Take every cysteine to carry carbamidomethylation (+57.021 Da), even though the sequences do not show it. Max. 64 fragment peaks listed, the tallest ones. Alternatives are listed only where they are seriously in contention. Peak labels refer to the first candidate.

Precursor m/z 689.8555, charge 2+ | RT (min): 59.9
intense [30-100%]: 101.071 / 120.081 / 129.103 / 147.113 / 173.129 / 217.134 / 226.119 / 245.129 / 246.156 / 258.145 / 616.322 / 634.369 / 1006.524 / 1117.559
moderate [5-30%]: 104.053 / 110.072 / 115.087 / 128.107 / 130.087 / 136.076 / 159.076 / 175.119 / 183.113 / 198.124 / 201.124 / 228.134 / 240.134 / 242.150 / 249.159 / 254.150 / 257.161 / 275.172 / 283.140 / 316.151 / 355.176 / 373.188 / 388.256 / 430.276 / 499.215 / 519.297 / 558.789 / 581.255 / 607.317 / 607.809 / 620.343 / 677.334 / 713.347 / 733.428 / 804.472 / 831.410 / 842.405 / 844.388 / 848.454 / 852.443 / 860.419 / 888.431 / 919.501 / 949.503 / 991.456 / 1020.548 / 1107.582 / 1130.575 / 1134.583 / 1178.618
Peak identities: {"y1": 147.113, "y2": 275.172, "y3": 388.256, "y4": 519.297, "y5": 620.343, "y6": 733.428, "y7": 848.454, "y8": 949.503, "y9": 1006.524, "y10": 1134.583, "y11++": 616.322, "b2": 245.129, "b3": 373.188, "b8": 860.419, "b9": 991.456, "y1-H2O": 129.103, "y1-NH3": 130.087, "y2-H2O": 257.161, "y2-NH3": 258.145, "y10-NH3": 1117.559, "y10-H2O++": 558.789, "y11-H2O++": 607.317, "y11-NH3++": 607.809, "b3-H2O": 355.176, "b8-H2O": 842.405, "a2": 217.134, "GT internal": 159.076, "PQ-CO internal": 198.124, "PQ internal": 226.119, "LQ internal": 242.150, "PQG internal": 283.140, "PQGTD internal": 499.215, "Imm-Q": 101.071, "Imm-M": 104.053, "Imm-F": 120.081}
Candidate: FPQGTDLTMLQK
Match probability: 99%
Modified residues: none
Chemical formula: C61H99N15O19S
Monoisotopic mass: 1377.6962 Da
Taxon: Homo sapiens
Measured neutral mass: 1377.696 Da

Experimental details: Sample organism: Homo sapiens. Sample conditions: material: kidney tissue; method: LC-MS/MS, Q Exactive HF. Digestion protease: trypsin. The technique used to fragment the peptides was HCD.